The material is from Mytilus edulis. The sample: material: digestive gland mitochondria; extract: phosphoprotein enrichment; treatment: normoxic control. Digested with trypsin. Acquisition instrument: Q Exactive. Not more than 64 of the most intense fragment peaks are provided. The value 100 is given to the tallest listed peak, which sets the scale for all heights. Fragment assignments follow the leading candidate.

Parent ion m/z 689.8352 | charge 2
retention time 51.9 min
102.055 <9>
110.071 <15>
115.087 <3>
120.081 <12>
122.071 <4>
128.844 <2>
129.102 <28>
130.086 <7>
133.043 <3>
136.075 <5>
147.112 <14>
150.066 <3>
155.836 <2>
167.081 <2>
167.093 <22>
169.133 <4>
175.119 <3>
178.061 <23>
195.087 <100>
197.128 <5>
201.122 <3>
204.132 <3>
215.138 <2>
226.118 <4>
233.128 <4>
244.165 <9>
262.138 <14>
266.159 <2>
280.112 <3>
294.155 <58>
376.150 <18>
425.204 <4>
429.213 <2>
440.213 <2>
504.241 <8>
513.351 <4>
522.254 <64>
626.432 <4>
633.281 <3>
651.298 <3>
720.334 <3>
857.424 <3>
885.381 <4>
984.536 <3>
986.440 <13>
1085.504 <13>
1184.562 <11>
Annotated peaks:
ion	m/z
y1	147.112
y2	262.138
y3	425.204
y4	522.254
y5	651.298
y7	885.381
y8	986.440
y9	1085.504
y10	1184.562
b2	195.087
b3	294.155
b8	857.424
b8^2+	429.213
y1-H2O	129.102
y1-NH3	130.086
y4-H2O	504.241
y5-H2O	633.281
a2	167.093
a3	266.159
internal VT	201.122
internal PYD	376.150
imm E	102.055
imm H	110.071
imm F	120.081
imm Y	136.075
Suggested sequence: GHVVTSFEPYDK
Certainty: 99%
Modified residues: none | Calculated mass: 1377.6565 Da | Precursor error: -0.5 ppm | Matched intensity: 83% | Backbone bonds with an ion: 9 of 11 | Measured neutral mass: 1377.656 Da